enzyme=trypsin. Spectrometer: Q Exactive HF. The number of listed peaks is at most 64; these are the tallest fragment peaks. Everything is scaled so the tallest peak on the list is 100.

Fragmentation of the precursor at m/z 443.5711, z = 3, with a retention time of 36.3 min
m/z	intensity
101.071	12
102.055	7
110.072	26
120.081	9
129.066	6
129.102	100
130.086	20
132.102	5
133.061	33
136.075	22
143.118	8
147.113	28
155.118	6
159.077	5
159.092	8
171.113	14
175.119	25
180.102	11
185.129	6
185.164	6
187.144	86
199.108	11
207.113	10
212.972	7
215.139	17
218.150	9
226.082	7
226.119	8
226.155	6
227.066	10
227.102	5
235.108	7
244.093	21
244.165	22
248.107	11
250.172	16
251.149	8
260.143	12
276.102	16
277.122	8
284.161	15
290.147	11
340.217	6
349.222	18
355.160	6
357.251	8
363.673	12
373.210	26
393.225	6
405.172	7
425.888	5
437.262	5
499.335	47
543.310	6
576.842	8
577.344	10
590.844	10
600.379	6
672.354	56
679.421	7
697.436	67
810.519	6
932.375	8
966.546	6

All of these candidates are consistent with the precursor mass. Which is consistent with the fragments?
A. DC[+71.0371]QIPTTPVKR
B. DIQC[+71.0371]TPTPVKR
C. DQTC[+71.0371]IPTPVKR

C, sequence DQTC[+71.0371]IPTPVKR. Series b and y, matched ions: 4 for A, 6 for B and 9 for C.

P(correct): 0.99
Ions assigned: imm(Q) 101.07 | y1 175.12 | b2-H2O 226.08 | b2-NH3 227.07 | b2 244.09 | y4++ 250.17 | y6-H2O++ 340.22 | y6++ 349.22 | y4 499.34 | y9++ 543.31 | y5 600.38 | y6-H2O 679.42 | y6 697.44 | y7 810.52